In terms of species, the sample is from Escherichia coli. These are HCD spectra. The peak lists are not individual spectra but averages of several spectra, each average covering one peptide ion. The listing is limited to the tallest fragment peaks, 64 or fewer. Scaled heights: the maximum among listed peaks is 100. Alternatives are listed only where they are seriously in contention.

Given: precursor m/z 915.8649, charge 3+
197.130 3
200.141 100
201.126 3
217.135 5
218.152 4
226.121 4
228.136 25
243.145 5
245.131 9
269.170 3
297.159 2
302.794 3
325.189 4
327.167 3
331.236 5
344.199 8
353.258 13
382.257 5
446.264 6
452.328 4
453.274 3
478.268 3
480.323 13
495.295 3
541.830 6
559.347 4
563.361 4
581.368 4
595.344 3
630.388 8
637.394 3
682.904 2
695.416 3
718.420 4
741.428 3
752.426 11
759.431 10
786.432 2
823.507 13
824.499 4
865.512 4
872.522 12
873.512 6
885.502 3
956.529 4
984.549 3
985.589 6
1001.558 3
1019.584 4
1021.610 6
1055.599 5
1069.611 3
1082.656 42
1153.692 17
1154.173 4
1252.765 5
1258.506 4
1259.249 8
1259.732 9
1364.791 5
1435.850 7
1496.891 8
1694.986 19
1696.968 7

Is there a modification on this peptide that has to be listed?
Yes. Present: carboxymethylation on K10.

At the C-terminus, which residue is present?
K, lysine.

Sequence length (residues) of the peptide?
Peptide length = 26 residues.

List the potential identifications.
GLPLGLVTNK[+58.0055]PTPFVAPLLEALDIAK (firm, 99%)

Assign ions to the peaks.
y2-H2O	200.141
y10	1082.656
y16	1694.986
y11	1153.692
int. PLGLV	480.323
y8	872.522
y7	759.431
y14	1496.891
int. PFV	344.199
y6	630.388
y9	985.589
y4	446.264
y10(2+)	541.830
y8+i	873.512
y12	1252.765
y3	331.236
int. PLGLVT	581.368
y2	218.152
y5	559.347
b9	865.512
int. PLLE	453.274
y7-H2O	741.428
y2-NH3	201.126
int. PLLEAL	637.394

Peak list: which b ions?
b9.